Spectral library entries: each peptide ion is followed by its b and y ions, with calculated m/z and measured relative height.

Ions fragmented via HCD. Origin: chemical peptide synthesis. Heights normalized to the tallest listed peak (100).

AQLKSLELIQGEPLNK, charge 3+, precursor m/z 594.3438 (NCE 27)
<peaks>
147.113  3% y1
200.103  9% b2
236.150  2% y4^2
261.156  9% y2
313.187  4% b3
374.240  1% y3
385.724  7% b7^2
393.211  12% y7^2
442.266  16% b8^2
449.753  9% y8^2
471.293  43% y4
498.808  4% b9^2
528.314  1% b5
562.837  1% b10^2
591.348  3% b11^2
600.335  5% y5
641.398  4% b6
657.357  74% y6
734.922  3% y13^2
770.441  45% b7
785.415  64% y7
791.464  6% y14^2
883.525  100% b8
898.499  10% y8
996.609  18% b9
1011.583  3% y9
1310.731  1% b12
</peaks>

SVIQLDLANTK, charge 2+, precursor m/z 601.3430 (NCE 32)
<peaks>
147.113  3% y1
187.108  61% b2
248.160  8% y2
300.192  16% b3
331.179  1% y6^2
362.203  21% y3
428.250  7% b4
433.241  25% y4
451.751  4% y8^2
508.293  9% y9^2
546.325  27% y5
656.361  1% b6
661.352  52% y6
769.445  1% b7
774.436  100% y7
840.483  1% b8
902.494  55% y8
1015.578  38% y9
</peaks>

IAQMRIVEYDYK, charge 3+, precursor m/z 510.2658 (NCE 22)
<peaks>
147.113  2% y1
185.128  21% b2
294.637  1% y4^2
300.668  2% b5^2
310.176  21% y2
313.187  3% b3
357.210  2% b6^2
406.744  2% b7^2
408.692  1% y6^2
425.203  1% y3
444.228  1% b4
471.265  2% b8^2
543.285  2% y8^2
552.797  1% b9^2
588.266  3% y4
600.329  1% b5
608.805  18% y9^2
610.311  6% b10^2
672.834  100% y10^2
708.353  98% y11^2
713.413  3% b6
717.309  7% y5
812.481  2% b7
816.377  2% y6
929.461  1% y7
941.524  1% b8
1219.614  1% b10
</peaks>